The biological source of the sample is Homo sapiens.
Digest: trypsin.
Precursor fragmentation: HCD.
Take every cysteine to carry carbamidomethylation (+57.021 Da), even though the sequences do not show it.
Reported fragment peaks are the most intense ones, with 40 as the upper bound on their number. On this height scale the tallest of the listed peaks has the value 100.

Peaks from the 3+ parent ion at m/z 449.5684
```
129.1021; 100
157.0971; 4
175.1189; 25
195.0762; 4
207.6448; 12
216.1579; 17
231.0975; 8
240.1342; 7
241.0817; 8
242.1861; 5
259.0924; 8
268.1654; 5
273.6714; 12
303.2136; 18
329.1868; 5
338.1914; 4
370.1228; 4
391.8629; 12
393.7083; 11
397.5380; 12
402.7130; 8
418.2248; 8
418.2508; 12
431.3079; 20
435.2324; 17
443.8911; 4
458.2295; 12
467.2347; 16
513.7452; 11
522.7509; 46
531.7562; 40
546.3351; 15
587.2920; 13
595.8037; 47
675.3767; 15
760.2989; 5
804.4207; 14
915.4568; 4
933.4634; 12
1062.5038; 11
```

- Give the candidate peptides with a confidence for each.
  (carb)-LKEEEEDKKR (almost certain)

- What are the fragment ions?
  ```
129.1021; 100 a1
157.0971; 4 b1
175.1189; 25 y1
195.0762; 4 none
207.6448; 12 y3-NH3 2+
216.1579; 17 y3 2+
231.0975; 8 int(EE-CO)
240.1342; 7 none
241.0817; 8 int(EE-H2O)
242.1861; 5 none
259.0924; 8 int(EE)
268.1654; 5 b2-NH3
273.6714; 12 y4 2+
303.2136; 18 y2
329.1868; 5 y5-H2O 2+
338.1914; 4 y5 2+
370.1228; 4 none
391.8629; 12 none
393.7083; 11 y6-H2O 2+
397.5380; 12 y9 3+
402.7130; 8 y6 2+
418.2248; 8 none
418.2508; 12 none
431.3079; 20 y3
435.2324; 17 none
443.8911; 4 parent-NH3 3+
458.2295; 12 y7-H2O 2+
467.2347; 16 y7 2+
513.7452; 11 b8-H2O 2+
522.7509; 46 b8 2+
531.7562; 40 y8 2+
546.3351; 15 y4
587.2920; 13 y9-NH3 2+
595.8037; 47 y9 2+
675.3767; 15 y5
760.2989; 5 none
804.4207; 14 y6
915.4568; 4 y7-H2O
933.4634; 12 y7
1062.5038; 11 y8
```